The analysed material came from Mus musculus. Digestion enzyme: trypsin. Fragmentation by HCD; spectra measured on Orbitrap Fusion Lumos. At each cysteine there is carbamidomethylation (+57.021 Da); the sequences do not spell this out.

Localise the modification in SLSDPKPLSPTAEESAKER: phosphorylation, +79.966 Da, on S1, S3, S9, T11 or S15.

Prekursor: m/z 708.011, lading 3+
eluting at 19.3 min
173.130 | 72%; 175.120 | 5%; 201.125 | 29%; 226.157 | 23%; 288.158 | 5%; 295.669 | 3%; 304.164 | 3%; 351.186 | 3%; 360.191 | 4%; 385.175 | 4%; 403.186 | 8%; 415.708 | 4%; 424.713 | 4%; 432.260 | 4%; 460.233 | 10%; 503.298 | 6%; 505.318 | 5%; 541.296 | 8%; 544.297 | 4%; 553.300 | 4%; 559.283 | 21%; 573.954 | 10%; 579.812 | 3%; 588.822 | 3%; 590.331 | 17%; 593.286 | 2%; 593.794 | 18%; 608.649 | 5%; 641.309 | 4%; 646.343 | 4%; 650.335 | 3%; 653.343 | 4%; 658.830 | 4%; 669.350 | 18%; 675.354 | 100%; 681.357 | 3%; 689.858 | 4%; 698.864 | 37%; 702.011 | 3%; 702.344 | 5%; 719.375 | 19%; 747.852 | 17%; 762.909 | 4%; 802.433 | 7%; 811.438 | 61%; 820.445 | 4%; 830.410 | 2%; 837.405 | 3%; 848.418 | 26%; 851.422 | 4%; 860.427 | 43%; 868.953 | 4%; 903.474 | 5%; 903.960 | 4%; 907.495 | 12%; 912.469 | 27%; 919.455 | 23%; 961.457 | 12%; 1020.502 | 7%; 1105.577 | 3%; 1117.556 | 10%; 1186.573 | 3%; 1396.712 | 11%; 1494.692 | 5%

The ion evidence from y(10)^2+ at 559.283, y(9) at 1020.502 and y(10) at 1117.556 matches a modified S9 and not a modification on T11. Putting the modification on S9 matches b(3) at 288.158, y(13)^2+ at 747.852 and y(15)^2+ at 860.427; putting it on S3 does not. Modification at S9 explains y(10)^2+ at 559.283, y(7) at 848.418 and y(8) at 919.455; modification at S15 does not. Localized to S9: SLSDPKPLS[Phospho]PTAEESAKER.

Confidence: almost certain
Assigned peaks: 173.130 (a(2)) | 175.120 (y(1)) | 201.125 (b(2)) | 226.157 (internal PK) | 288.158 (b(3)) | 295.669 (y(5)^2+) | 304.164 (y(2)) | 351.186 (y(6)-18^2+) | 360.191 (y(6)^2+) | 385.175 (b(4)-18) | 403.186 (b(4)) | 415.708 (y(7)-18^2+) | 424.713 (y(7)^2+) | 432.260 (y(3)) | 460.233 (y(8)^2+) | 503.298 (y(4)) | 553.300 (b(11)-98^2+) | 559.283 (y(10)^2+) | 588.822 (b(12)-98^2+) | 590.331 (y(5)) | 593.286 (b(11)-18^2+) | 593.794 (y(11)-98^2+) | 641.309 (y(17)^3+) | 650.335 (y(12)-98^2+) | 653.343 (b(13)-98^2+) | 675.354 (precursor-98^3+) | 698.864 (y(13)-98^2+) | 702.011 (precursor-18^3+) | 702.344 (precursor-17^3+) | 719.375 (y(6)) | 747.852 (y(13)^2+) | 762.909 (y(14)-98^2+) | 811.438 (y(15)-98^2+) | 830.410 (y(7)-18) | 848.418 (y(7)) | 851.422 (y(15)-18^2+) | 860.427 (y(15)^2+) | 868.953 (y(16)-98^2+) | 907.495 (b(9)-98) | 912.469 (y(17)-98^2+) | 919.455 (y(8)) | 961.457 (y(17)^2+) | 1020.502 (y(9)) | 1117.556 (y(10)) | 1186.573 (y(11)-98) | 1396.712 (y(13)-98) | 1494.692 (y(13))